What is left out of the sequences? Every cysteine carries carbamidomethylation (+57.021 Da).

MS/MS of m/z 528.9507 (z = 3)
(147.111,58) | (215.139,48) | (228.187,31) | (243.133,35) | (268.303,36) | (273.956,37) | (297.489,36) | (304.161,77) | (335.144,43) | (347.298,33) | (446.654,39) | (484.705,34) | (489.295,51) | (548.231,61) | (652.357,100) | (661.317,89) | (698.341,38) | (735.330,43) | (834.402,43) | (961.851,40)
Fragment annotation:
| m/z | ion |
|---|---|
| 652.36 | y6 |
| 147.11 | y1 |
| 489.30 | y5 |
| 735.33 | b6 |
| 834.40 | b7 |
Putative IDs:
#1 TNDRFTVVYIAASK [probable]
Mods: none
Chemical formula: C71H113N19O22
Precursor mass error: -0.3 ppm
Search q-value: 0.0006
From protein: Major sperm protein (CELE_F58E6.5, Q20981)
Residues: 84-97
Species: Caenorhabditis elegans
Precursor neutral mass: 1583.830 Da

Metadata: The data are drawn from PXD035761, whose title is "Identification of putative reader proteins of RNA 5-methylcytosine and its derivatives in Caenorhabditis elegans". The sample was taken from Caenorhabditis elegans. The proteins had been digested by trypsin. Data were collected on Q Exactive. Note that fragments of known charge are reported as if singly charged.